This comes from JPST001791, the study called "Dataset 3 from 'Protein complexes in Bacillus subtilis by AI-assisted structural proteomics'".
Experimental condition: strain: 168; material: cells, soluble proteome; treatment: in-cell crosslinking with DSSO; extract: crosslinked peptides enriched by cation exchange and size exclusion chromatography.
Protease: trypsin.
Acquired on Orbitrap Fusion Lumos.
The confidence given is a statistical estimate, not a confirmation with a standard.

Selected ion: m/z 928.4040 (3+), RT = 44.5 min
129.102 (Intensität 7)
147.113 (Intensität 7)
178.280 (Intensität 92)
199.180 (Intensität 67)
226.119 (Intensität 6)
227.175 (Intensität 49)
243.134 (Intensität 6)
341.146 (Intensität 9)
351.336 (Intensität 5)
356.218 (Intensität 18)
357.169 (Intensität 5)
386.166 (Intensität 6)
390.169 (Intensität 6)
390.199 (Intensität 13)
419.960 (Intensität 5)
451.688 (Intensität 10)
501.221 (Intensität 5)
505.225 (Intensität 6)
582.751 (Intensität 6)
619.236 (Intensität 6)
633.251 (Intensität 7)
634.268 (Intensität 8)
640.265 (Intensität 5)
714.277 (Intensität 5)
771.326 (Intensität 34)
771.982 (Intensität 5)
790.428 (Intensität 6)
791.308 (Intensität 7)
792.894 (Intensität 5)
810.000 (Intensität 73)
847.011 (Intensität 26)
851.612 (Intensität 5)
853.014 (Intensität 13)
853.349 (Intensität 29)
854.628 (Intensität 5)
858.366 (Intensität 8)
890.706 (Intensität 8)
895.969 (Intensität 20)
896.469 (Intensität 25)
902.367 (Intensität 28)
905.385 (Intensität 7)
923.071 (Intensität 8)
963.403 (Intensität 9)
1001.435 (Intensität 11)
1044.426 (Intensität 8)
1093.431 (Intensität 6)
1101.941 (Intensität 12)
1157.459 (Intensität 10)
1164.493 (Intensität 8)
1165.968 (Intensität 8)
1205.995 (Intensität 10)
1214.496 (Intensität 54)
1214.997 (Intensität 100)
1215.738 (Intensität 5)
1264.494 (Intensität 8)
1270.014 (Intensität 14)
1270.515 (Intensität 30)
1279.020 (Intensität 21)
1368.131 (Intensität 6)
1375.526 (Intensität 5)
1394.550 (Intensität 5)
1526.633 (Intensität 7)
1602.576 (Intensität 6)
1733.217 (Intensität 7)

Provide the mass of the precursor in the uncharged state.
A neutral mass of 2782.190 Da follows from (m/z − 1.00728) × 3.

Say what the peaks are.
147.113,y1
390.199,y3
505.225,y4
634.268,y5
771.326,y6
386.166,y6²⁺
902.367,y7
451.688,y7²⁺
1001.435,y8
501.221,y8²⁺
1164.493,y9
582.751,y9²⁺
640.265,y10²⁺
1394.550,y11
905.385,y15²⁺
1044.426,y17²⁺
1101.941,y18²⁺
1165.968,y19²⁺
1214.496,y20²⁺
810.000,y20³⁺
1279.020,y21²⁺
853.014,y21³⁺
890.706,y22³⁺
227.175,b2
356.218,b3
129.102,y1-H2O
1093.431,y18-NH3²⁺
1157.459,y19-NH3²⁺
1205.995,y20-NH3²⁺
1270.014,y21-H2O²⁺
1270.515,y21-NH3²⁺
199.180,a2
226.119,int PQ
243.134,int IE
341.146,int PQD
619.236,int PQDYD
853.349,y21³⁺ M+1
1214.997,y20²⁺ M+1

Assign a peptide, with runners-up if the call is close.
IIEPQDYDKTDADDYVMHEDNEK (high, 99%)